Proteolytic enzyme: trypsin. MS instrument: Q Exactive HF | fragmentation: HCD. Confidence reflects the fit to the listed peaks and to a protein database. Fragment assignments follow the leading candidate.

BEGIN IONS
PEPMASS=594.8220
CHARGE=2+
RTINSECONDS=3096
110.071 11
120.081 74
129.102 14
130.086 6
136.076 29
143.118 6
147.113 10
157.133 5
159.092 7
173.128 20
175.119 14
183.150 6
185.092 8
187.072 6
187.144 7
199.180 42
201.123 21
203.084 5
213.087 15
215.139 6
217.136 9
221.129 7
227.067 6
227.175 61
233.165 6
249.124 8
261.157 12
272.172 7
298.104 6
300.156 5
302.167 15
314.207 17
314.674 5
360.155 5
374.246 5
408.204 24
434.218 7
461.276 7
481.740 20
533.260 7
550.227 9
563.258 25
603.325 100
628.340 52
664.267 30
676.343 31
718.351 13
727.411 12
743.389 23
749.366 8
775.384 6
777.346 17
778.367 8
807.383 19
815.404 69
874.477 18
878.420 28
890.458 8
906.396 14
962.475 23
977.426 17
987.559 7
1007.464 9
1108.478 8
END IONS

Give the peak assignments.
120.081 -> imm. F | 136.076 -> imm. Y | 175.119 -> y(1)+ | 185.092 -> int PD-CO | 199.180 -> a(2)+ | 213.087 -> int PD | 227.175 -> b(2)+ | 272.172 -> y(2)+ | 302.167 -> y(5)++ | 360.155 -> int FPD | 374.246 -> b(3)+ | 408.204 -> y(7)++ | 481.740 -> y(8)++ | 603.325 -> y(5)+ | 718.351 -> y(6)+ | 815.404 -> y(7)+ | 962.475 -> y(8)+

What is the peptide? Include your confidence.
  LLFPDPAYPR (very high, 99%)
Apparently also in the isolation window: RYDDNLEAMLEC[Carbamidomethyl]VR/3 at m/z 595.28, with 434.218 -> y(3)+ | 550.227 -> b(4)+ | 563.258 -> y(4)+ | 664.267 -> b(5)+ | 676.343 -> y(5)+ | 807.383 -> y(6)+ | 878.420 -> y(7)+ | 906.396 -> b(7)+ | 977.426 -> b(8)+ | 1007.464 -> y(8)+ | 1108.478 -> b(9)+